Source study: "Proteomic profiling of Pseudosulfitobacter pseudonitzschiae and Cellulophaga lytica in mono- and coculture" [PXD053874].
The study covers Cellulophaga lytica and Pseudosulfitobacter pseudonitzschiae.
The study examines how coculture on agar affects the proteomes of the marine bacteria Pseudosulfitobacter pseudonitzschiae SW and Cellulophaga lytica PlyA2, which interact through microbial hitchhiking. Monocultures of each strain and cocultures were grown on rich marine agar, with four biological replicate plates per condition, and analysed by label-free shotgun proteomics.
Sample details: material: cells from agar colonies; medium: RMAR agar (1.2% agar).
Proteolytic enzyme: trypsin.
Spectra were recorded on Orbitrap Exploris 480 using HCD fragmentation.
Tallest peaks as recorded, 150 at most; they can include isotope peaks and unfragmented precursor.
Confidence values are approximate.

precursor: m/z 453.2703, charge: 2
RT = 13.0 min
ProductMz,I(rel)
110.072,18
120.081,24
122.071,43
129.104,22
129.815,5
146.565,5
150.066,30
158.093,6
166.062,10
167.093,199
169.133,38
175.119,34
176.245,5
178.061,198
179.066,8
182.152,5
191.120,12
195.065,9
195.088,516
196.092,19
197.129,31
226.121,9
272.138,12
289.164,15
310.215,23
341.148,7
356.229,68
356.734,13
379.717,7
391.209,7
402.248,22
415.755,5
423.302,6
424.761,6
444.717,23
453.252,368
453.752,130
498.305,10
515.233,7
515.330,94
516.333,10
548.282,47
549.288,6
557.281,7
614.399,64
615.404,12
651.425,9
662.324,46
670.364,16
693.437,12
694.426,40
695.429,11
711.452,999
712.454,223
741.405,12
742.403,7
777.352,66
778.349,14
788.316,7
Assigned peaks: 175.119 -> y1, 289.164 -> y2, 402.248 -> y3, 515.330 -> y4, 614.399 -> y5, 711.452 -> y6, 356.229 -> y6++, 424.761 -> y7++, 195.088 -> b2, 391.209 -> b4, 158.093 -> y1-NH3, 272.138 -> y2-NH3, 498.305 -> y4-NH3, 694.426 -> y6-NH3, 167.093 -> a2, 169.133 -> internal PV-CO, 197.129 -> internal PV, 310.215 -> internal PVL, 110.072 -> imm. H, 196.092 -> b2 M+1, 356.734 -> y6++ M+1, 516.333 -> y4 M+1, 615.404 -> y5 M+1, 695.429 -> y6-NH3 M+1, 712.454 -> y6 M+1
First choice: GHPVLLNR (99%)
Molecular formula: C40H68N14O10
Matched intensity: 68%
Cleavages seen: 7 of 7
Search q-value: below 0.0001
Protein: DNA-directed RNA polymerase subunit beta' (rpoC, F0RA29)
Location: 435-442
Measured neutral mass: 904.526 Da
Order taken from the database: none